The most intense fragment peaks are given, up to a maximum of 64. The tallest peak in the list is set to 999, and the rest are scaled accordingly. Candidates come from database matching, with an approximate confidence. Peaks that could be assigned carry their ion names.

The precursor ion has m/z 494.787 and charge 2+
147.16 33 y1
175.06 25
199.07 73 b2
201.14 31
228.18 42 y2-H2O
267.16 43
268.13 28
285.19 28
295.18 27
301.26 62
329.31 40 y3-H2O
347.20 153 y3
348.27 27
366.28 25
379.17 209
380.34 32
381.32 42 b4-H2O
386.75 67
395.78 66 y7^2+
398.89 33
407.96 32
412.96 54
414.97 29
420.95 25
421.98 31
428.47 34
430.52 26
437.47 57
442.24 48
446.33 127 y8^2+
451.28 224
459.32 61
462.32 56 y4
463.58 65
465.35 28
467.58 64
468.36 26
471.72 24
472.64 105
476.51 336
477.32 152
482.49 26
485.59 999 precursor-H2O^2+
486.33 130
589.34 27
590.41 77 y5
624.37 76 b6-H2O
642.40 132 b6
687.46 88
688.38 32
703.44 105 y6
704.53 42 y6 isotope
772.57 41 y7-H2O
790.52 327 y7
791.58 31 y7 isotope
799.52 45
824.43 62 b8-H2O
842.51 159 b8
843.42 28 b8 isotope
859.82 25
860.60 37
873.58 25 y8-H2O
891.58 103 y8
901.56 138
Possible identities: {"PTSLKDTVK": "confident"}
PTMs: none
Molecular formula: C43H77N11O15
Share of listed intensity explained: 52%
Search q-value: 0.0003
Protein match: Glyoxal reductase (yvgN, O32210)
Position in protein: 2-10
Measured neutral mass: 987.559 Da
Order not fixed by the main ion series: T7-V8

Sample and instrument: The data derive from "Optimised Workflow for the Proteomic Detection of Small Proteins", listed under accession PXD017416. The sample originates from Bacillus subtilis subsp. subtilis str. 168. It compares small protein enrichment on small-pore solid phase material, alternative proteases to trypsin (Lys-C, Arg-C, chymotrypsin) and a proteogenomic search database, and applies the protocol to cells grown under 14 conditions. Recorded for this sample: strain: 168 trp+; material: cells; extract: trypsin digest; method: LTQ Orbitrap Elite, CID. The protein sample was treated with trypsin for digestion. Tandem mass spectra were obtained by CID. Fragment tolerance: 0.5 m/z.